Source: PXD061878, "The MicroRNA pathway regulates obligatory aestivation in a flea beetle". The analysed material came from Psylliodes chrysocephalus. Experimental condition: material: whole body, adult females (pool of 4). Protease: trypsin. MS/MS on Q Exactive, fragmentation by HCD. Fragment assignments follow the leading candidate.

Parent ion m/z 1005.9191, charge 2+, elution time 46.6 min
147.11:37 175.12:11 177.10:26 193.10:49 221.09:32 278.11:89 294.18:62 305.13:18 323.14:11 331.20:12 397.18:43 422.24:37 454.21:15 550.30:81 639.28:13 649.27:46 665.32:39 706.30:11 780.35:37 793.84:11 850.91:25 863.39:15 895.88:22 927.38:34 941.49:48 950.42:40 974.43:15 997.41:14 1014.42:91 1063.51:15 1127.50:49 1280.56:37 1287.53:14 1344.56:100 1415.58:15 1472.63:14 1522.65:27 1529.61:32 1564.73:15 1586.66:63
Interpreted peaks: 147.11 [y1 +K], 294.18 [y2 +F], 422.24 [y3 +Q], 550.30 [y5 +GA], 665.32 [y6 +D], 780.35 [y7 +D], 927.38 [y8 +M(ox)], 1014.42 [y9 +S], 1127.50 [y10 +L], 1287.53 [y11 +C(cam)], 1344.56 [y12 +G], 1415.58 [y13 +A], 1472.63 [y14 +G], 1529.61 [y15 +G], 1586.66 [y16 +G], 793.84 [y16++], 895.88 [y18++ +GF], 221.09 [b2 +GY], 278.11 [b3 +G], 997.41 [b11], 863.39 [y8-CH4SO], 950.42 [y9-CH4SO], 1063.51 [y10-CH4SO], 1280.56 [y12-CH4SO], 1522.65 [y16-CH4SO], 649.27 [b8-H2O], 706.30 [b9-H2O], 193.10 [a2]
Leading candidate: GYGFGGGAGC(cam)LSM(ox)DDGAQFK
Conf.: very strong
Modifications: carbamidomethylation on C10 and oxidation on M13; Calculated mass: 2009.8248 Da; Explained intensity: 82%; Bonds covered: 17 of 19; Source protein: LIM zinc-binding domain-containing protein (PSYICH_LOCUS7590, A0A9P0CQ77); Location: 71-90